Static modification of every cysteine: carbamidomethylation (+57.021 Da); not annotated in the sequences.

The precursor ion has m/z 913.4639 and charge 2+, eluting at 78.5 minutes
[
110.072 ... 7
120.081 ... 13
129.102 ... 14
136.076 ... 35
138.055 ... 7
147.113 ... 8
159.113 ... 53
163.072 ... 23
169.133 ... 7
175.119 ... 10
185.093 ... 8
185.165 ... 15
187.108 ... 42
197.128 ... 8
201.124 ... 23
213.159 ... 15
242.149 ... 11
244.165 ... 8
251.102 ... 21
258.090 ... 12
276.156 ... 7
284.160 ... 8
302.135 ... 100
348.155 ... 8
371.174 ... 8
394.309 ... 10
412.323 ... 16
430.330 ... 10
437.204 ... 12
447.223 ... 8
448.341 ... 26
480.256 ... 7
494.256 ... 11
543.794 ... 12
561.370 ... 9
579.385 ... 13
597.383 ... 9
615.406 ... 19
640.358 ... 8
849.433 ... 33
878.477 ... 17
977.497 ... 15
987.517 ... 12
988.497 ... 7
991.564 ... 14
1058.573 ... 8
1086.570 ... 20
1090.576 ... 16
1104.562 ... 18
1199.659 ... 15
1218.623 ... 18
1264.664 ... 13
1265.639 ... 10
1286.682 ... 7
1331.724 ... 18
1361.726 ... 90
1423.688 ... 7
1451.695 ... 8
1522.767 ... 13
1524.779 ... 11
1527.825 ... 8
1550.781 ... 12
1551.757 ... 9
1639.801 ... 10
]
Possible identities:
1. SVDYPCLLRPSYVLSG, 99%
Formula: C82H128N20O25S; Monoisotopic mass: 1824.9080 Da; Precursor mass error: +2.9 ppm; Explained intensity: 56%; Bond coverage: 10 of 15; Species: Homo sapiens; Stretches of unproven order: S1-V2, C6-L7, P10-Y12, S15-G16
Fragment matches: 163.072 = y2, 276.156 = y3, 878.477 = y8, 991.564 = y9, 1264.664 = y11, 1361.726 = y12, 1524.779 = y13, 1639.801 = y14, 187.108 = b2, 302.135 = b3, 1104.562 = b9, 1451.695 = b12, 1550.781 = b13, 159.113 = a2, 1522.767 = a13, 185.093 = int(PS), 185.165 = int(VL-CO), 201.124 = int(LS), 213.159 = int(VL), 251.102 = int(SY), 258.090 = int(PC), 348.155 = int(PSY), 371.174 = int(PCL), 447.223 = int(PSYV), 640.358 = int(PCLLR), 136.076 = imm(Y)

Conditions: Sample from Homo sapiens. The fragmentation method was HCD.